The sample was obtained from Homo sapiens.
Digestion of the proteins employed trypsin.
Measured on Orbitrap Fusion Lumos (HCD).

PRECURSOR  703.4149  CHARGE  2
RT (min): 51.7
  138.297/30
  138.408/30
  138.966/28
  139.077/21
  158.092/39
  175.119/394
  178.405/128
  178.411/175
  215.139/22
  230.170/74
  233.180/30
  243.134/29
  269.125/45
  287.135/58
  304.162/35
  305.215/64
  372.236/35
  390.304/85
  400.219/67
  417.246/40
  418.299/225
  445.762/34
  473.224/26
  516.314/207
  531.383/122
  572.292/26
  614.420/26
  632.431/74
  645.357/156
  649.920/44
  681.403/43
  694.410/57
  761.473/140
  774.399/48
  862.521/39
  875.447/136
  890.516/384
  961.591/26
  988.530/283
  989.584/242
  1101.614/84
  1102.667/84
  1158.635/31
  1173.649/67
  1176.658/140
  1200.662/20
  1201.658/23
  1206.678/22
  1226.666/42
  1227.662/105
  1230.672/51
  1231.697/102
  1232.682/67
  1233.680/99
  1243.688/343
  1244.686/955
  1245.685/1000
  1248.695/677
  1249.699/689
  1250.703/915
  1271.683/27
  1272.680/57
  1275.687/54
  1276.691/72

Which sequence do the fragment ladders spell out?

Precursor at m/z 703.4149 and 2+, hence neutral mass 1404.815 Da.

y series, reading in from the C-terminus, initial value water plus a proton (19.018):
y1 175.119: +156.101 = R
y2 304.162: +129.043 = E
y3 417.246: +113.084 = L/I
y4 516.314: +99.068 = V
y5 645.357: +129.043 = E
y6 774.399: +129.042 = E
y7 875.447: +101.048 = T
y8 988.530: +113.083 = L/I
Spacing between the final y ion and MH+: 417.29 = L/I with the terminal +304.21

Series: b; read from: N-terminus; start: a proton (1.007):
b1 418.299: +417.292 = L/I with the terminal +304.21
b2 531.383: +113.084 = L/I
b3 632.431: +101.048 = T
b4 761.473: +129.042 = E
b5 890.516: +129.043 = E
b6 989.584: +99.068 = V
b7 1102.667: +113.083 = L/I
MH+ less water exceeds the last b ion by 285.14, corresponding to possibly E + R, or V + W

The matched peptide reads (tmtpro)-LLTEEVLER and has a calculated mass of 1404.815 Da. Telling L from I takes more than these masses.

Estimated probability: 99%
Ions assigned: y1-NH3 at 158.09, y1 at 175.12, y2-NH3 at 287.14, y2 at 304.16, intact tag at 305.22, a1 at 390.30, y3-NH3 at 400.22, y3 at 417.25, b1 at 418.30, internal-LTEE at 473.22, y4 at 516.31, b2 at 531.38, b3-H2O at 614.42, b3 at 632.43, y5 at 645.36, prec-H2O^2 at 694.41, b4 at 761.47, y6 at 774.40, a5 at 862.52, y7 at 875.45, b5 at 890.52, a6 at 961.59, y8 at 988.53, b6 at 989.58, b7 at 1102.67